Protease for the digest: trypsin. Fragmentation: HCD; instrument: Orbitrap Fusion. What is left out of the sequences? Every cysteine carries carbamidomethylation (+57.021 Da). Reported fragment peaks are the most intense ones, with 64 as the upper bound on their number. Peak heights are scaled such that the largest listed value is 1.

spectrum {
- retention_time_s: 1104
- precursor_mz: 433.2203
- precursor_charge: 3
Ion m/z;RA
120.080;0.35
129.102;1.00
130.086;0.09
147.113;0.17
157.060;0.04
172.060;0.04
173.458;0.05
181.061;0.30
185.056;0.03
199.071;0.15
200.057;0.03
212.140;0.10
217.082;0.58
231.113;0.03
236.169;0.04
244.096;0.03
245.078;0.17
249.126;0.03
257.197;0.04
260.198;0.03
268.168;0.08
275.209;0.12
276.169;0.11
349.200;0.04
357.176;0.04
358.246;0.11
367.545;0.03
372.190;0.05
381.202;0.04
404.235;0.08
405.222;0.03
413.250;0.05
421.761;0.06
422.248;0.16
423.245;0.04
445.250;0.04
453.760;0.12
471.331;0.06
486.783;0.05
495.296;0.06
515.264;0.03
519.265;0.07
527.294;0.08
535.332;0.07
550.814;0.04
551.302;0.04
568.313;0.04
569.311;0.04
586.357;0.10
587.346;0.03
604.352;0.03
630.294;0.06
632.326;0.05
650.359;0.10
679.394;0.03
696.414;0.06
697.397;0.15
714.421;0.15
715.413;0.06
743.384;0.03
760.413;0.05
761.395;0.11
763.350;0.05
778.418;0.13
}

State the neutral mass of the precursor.
1296.639 Da, calculated as (m/z − 1.00728) × 3.

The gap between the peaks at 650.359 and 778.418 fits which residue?
The interval measures 128.059 and matches glutamine (Q), residue mass 128.059.

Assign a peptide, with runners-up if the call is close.
DEFKQDLM[+15.9949]KK [secure, 99%]

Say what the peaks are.
imm. F (120.08) | y1-H2O+ (129.10) | y1-NH3+ (130.09) | y1+ (147.11) | a2+ (217.08) | y4-CH4SO++ (236.17) | int. QD (244.10) | b2+ (245.08) | y2-H2O+ (257.20) | y4++ (268.17) | y2+ (275.21) | int. QDL (357.18) | y3-CH4SO+ (358.25) | int. KQD (372.19) | y6-NH3++ (381.20) | y3-H2O+ (404.24) | y3-NH3+ (405.22) | y7-CH4SO++ (421.76) | y3+ (422.25) | y7-NH3++ (445.25) | y7++ (453.76) | y4-CH4SO+ (471.33) | y8-CH4SO++ (495.30) | y8++ (527.29) | y4+ (535.33) | y5-CH4SO+ (586.36) | b5-H2O+ (630.29) | y5+ (650.36) | y6-CH4SO+ (714.42) | y6-H2O+ (760.41) | y6-NH3+ (761.40) | y6+ (778.42)

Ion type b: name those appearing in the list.
b2.

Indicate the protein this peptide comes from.
UDP-N-acetylglucosamine 4,6-dehydratase (pseB, D5RFG3), residues 39 to 48.

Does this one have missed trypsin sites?
The peptide has 2, after K4 and K9.

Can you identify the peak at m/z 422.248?
m/z 422.248 is identified as y3+, representing the last 3 residues (MKK), charge 1+.